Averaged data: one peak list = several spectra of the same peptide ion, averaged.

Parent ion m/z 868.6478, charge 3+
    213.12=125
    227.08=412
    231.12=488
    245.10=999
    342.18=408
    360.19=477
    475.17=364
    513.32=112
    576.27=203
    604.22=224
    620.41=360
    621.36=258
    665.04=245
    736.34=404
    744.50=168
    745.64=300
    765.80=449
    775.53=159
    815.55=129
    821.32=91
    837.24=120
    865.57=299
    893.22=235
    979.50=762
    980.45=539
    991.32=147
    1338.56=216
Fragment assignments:
* 620.41 = y5
* 979.50 = y8
* 1338.56 = y11
* 893.22 = b8
* 991.32 = b9-NH3
* 980.45 = y8 iso1
Proposed sequence: NNFGTEDDDEEDDEDEDDNFPK
Assignment confidence: 60%

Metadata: The sample analysed here came from Zea mays. Note that fragmentation was by HCD. Fragment masses are of low resolution, good to about 0.5 m/z.